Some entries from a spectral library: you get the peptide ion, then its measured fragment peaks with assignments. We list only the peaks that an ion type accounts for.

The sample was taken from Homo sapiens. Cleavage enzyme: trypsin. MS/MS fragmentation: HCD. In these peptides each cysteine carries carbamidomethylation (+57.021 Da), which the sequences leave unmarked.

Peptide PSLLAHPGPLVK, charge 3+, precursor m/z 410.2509
[110.073,58] imm H
[129.103,23] y1-H2O
[130.087,26] y1-NH3
[147.113,31] y1
[155.082,7] internal PG
[157.097,18] a2
[167.082,7] b2-H2O
[173.129,19] internal SL-CO
[181.109,4] internal AH-CO
[183.150,5] internal PL-CO
[185.092,19] b2
[201.124,17] internal SL
[209.104,9] internal AH
[211.145,5] internal PL
[246.181,12] y2
[252.135,5] internal PGP
[280.166,11] b3-H2O
[298.177,11] b3
[305.700,34] y6++
[310.183,11] b6++
[314.208,11] internal SLL
[322.187,7] internal LAH
[365.219,27] internal PGPL
[367.234,5] internal GPLV
[374.230,13] y7++
[387.219,14] b8++
[435.273,6] internal LLAH
[454.303,11] a5
[456.319,14] y4
[464.287,35] b5-H2O
[466.293,11] y9++
[482.298,19] b5
[492.288,11] b10++
[513.341,22] y5
[522.833,11] y10++
[566.349,31] y11++
[591.362,8] a6
[601.346,5] b6-H2O
[610.393,100] y6
[619.357,18] b6
[747.450,9] y7
[818.489,15] y8
[931.573,10] y9
[983.570,7] b10
P(correct): 0.99

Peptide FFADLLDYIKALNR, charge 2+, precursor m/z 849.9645
[120.081,58] imm F
[136.076,7] imm Y
[175.119,11] y1
[201.124,6] internal DL-CO
[227.175,3] internal LL
[229.118,5] internal DL
[267.149,89] a2
[289.162,11] y2
[295.144,59] b2
[300.156,15] internal ADL
[334.140,23] internal FAD
[342.202,6] internal DLL
[366.181,12] b3
[392.181,5] internal LDY
[402.246,15] y3
[447.224,14] internal FADL
[473.283,39] y4
[481.208,35] b4
[496.778,7] y8++
[566.297,17] a5
[576.279,4] b5-H2O
[584.354,6] y5-NH3
[594.293,15] b5
[601.378,48] y5
[609.863,24] y10++
[667.376,12] y11++
[702.895,32] y12++
[707.375,5] b6
[714.461,32] y6
[776.424,15] y13++
[841.453,4] prec-NH3++
[877.525,60] y7
[974.544,2] y8-H2O
[975.531,9] y8-NH3
[985.474,5] b8
[992.551,100] y8
[1088.606,2] y9-NH3
[1105.635,83] y9
[1218.722,25] y10
[1297.676,4] b11
[1333.745,27] y11
[1404.783,39] y12
P(correct): 0.99

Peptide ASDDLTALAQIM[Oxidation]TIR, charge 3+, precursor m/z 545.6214
[131.083,22] a2
[157.135,20] internal AL-CO
[159.078,25] b2
[173.094,11] internal TA
[175.120,26] y1
[185.130,17] internal AL
[200.105,25] internal AQ
[256.095,11] b3-H2O
[286.180,10] internal LTA
[288.206,12] y2
[313.190,8] internal LAQ
[318.095,21] internal SDD
[325.191,14] y5++
[380.216,23] y6-H2O++
[389.134,21] b4
[389.255,40] y3
[424.738,13] y7++
[472.292,44] y4-CH4SO
[502.216,14] b5
[536.290,88] y4
[585.256,24] b6-H2O
[585.376,49] y5-CH4SO
[603.264,16] b6
[649.375,100] y5
[656.292,40] b7-H2O
[674.305,43] b7
[713.438,43] y6-CH4SO
[760.405,18] y6-NH3
[769.374,17] b8-H2O
[777.434,72] y6
[784.473,47] y7-CH4SO
[787.388,24] b8
[831.449,19] y7-NH3
[848.471,79] y7
[897.556,13] y8-CH4SO
[961.560,25] y8
[1032.600,12] y9
P(correct): 0.99

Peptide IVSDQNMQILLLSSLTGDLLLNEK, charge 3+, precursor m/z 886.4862
[147.114,3] y1
[185.166,24] a2
[201.124,3] internal LS
[213.160,20] b2
[227.176,4] internal IL
[258.146,4] y2-H2O
[276.156,6] y2
[389.203,5] internal SSLT
[390.199,60] y3
[503.284,38] y4
[616.367,18] y5
[844.482,15] y7
[880.817,11] prec-NH3+++
[901.501,100] y8
[916.430,11] b8
[985.527,4] y9-NH3
[1002.552,93] y9
[1029.508,19] b9
[1115.642,24] y10
[1125.568,4] b10-NH3
[1142.591,33] b10
[1202.667,25] y11
[1255.667,27] b11
[1289.686,28] y12
[1368.766,11] b12
[1402.781,10] y13
P(correct): 0.99

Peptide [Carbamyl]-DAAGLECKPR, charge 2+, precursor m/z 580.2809
[131.045,6] a1
[133.043,2] imm C(cam)
[143.082,2] internal AA
[143.118,8] internal GL-CO
[159.040,14] b1
[171.113,3] internal GL
[175.119,8] y1
[200.103,6] internal AAG
[202.083,9] a2
[212.067,4] b2-H2O
[230.077,66] b2
[242.150,2] internal AGL
[255.145,4] y2-NH3
[272.172,32] y2
[283.104,6] b3-H2O
[289.134,8] internal CK
[290.081,4] internal EC
[300.156,3] internal GLE
[301.115,22] b3
[336.169,7] y5-H2O++
[340.126,4] b4-H2O
[345.174,2] y5++
[358.136,21] b4
[383.241,2] y3-NH3
[400.267,11] y3
[401.716,8] y6++
[430.227,24] y7++
[465.745,22] y8++
[471.220,2] b5
[501.264,10] y9++
[543.271,3] y4-NH3
[560.298,36] y4
[571.768,3] prec-NH3++
[671.331,6] y5-H2O
[672.312,4] y5-NH3
[689.341,59] y5
[802.426,19] y6
[841.435,3] y7-H2O
[842.421,6] y7-NH3
[859.447,100] y7
[930.484,33] y8
[1001.521,6] y9
P(correct): 0.99